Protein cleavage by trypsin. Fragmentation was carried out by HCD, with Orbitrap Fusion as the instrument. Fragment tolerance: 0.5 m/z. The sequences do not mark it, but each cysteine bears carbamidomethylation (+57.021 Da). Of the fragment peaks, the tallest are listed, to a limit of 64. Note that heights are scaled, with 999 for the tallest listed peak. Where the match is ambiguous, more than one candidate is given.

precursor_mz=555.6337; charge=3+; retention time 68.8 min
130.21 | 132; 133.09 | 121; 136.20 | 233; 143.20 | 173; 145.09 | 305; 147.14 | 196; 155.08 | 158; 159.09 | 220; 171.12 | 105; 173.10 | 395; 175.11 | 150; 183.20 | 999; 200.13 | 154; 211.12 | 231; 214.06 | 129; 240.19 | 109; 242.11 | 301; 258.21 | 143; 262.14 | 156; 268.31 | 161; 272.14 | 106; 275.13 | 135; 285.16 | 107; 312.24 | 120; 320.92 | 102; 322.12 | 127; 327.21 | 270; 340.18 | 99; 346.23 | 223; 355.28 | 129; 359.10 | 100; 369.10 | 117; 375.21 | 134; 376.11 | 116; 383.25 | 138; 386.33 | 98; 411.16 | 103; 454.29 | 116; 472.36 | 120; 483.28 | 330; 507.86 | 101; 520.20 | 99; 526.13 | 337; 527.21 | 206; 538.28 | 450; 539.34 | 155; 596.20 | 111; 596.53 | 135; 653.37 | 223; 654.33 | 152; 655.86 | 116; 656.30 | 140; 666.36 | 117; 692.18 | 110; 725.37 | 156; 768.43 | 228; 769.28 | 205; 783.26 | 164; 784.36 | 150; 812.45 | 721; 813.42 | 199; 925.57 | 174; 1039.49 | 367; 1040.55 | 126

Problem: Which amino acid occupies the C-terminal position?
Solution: Lysine [K].

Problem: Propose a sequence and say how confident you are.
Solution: SGPITAVNISELHAQK [near certain, 99%]

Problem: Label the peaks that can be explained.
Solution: 145.09 b2; 147.14 y1; 214.06 a3; 242.11 b3; 258.21 y2-NH3; 275.13 y2; 327.21 a4; 346.23 y3; 355.28 b4; 483.28 y4; 520.20 y9++; 655.86 y12++; 725.37 y6; 812.45 y7; 813.42 y7 13C; 925.57 y8; 1039.49 y9; 1040.55 y9 13C

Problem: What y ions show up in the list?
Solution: y1, y2, y3, y4, y6, y7, y8, y9 and y12.

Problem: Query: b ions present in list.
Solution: b2, b3 and b4.